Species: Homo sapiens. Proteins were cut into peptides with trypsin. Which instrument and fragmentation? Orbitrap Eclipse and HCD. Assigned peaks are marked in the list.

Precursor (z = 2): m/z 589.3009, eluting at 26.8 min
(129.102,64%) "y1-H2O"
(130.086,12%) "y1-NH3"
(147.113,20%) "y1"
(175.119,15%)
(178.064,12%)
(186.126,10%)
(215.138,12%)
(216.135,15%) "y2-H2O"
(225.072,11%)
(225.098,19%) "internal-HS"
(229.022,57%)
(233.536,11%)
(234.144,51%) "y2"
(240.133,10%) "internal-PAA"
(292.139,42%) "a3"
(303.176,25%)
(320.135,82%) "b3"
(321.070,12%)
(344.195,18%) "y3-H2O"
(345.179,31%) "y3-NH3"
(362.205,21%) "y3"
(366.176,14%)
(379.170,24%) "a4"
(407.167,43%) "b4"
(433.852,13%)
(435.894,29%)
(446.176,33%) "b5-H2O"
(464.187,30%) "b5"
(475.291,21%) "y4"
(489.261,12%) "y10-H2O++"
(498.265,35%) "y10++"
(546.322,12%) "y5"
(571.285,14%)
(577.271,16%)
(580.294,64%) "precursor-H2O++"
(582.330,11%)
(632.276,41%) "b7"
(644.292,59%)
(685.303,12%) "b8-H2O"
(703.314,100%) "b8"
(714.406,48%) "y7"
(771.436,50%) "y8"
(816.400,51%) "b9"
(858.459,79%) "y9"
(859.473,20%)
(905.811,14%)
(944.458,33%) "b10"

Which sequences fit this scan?
(pyro)-QAHSGPAALQSK (0.99)

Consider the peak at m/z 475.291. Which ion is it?
The ion at m/z 475.291 is y4, corresponding to the last 4 residues (LQSK), charge 1+.